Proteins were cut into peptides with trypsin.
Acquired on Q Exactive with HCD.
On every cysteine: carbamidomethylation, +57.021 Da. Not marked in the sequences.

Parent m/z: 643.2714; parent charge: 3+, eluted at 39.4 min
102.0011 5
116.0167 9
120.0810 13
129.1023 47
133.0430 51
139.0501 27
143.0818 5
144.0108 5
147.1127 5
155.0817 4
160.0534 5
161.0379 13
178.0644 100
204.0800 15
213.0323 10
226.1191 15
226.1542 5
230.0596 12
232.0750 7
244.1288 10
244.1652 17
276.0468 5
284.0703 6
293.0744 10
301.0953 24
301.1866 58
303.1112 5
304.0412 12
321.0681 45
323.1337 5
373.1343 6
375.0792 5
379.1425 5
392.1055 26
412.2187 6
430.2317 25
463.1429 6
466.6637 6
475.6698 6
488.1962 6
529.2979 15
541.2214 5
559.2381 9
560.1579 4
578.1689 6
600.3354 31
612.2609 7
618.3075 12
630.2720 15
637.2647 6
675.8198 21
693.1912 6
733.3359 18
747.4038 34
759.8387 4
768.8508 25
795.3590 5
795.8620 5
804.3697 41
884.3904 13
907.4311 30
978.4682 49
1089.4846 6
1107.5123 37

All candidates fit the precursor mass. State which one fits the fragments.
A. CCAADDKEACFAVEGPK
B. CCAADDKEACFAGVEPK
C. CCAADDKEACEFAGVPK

A, i.e. CCAADDKEACFAVEGPK. Ion matches (b and y): 22 for A, 20 for B and 18 for C.

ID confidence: 99%
Annotated peaks: {"120.0810": "immonium F", "129.1023": "y1-H2O", "133.0430": "a1", "143.0818": "int AA", "147.1127": "y1", "155.0817": "int GP", "204.0800": "int CA-CO", "226.1542": "y2-H2O", "232.0750": "int CA", "244.1288": "int DK", "244.1652": "y2", "293.0744": "a2", "301.1866": "y3", "303.1112": "int CAA", "321.0681": "b2", "373.1343": "int AADD", "379.1425": "int ACF", "392.1055": "b3", "412.2187": "y4-H2O", "430.2317": "y4", "463.1429": "b4", "466.6637": "b8-H2O²⁺", "475.6698": "b8²⁺", "488.1962": "int DDKE", "529.2979": "y5", "560.1579": "b5-H2O", "578.1689": "b5", "600.3354": "y6", "618.3075": "y11²⁺", "637.2647": "precursor-H2O³⁺", "675.8198": "y12²⁺", "693.1912": "b6", "733.3359": "y13²⁺", "747.4038": "y7", "768.8508": "y14²⁺", "795.3590": "y15-H2O²⁺", "795.8620": "y15-NH3²⁺", "804.3697": "y15²⁺", "884.3904": "y16²⁺", "907.4311": "y8", "978.4682": "y9", "1107.5123": "y10"}